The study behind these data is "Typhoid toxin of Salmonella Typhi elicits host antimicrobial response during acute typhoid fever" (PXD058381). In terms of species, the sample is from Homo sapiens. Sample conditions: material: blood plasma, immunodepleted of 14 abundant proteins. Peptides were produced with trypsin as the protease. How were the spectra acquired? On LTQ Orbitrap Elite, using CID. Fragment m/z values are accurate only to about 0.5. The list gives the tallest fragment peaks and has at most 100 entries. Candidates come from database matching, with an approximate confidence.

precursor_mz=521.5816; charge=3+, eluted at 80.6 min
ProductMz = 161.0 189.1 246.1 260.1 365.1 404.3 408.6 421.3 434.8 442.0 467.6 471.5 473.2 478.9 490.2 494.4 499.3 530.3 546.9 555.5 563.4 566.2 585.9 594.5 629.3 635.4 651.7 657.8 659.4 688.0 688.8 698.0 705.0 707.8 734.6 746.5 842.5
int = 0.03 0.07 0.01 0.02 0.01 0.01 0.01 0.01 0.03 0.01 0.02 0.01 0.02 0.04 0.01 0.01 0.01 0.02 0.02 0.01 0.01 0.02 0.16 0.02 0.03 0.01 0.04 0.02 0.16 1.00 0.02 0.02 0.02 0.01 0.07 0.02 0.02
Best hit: GMGFDVDYDFLKR (99%)
PTMs: none
Formula: C71H103N17O21S
Precursor mass error: -0.3 ppm
Backbone bonds with an ion: 4 of 12
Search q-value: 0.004
Protein's organism: Homo sapiens
Precursor neutral mass: 1561.723 Da
Order not shown by the fragments: G1-M2, D5-V6, D7-R13
Labelled peaks: 478.9 y7++ | 585.9 y9++ +DV | 659.4 y10++ +F | 688.0 y11++ +G | 189.1 b2+ +GM | 161.0 a2+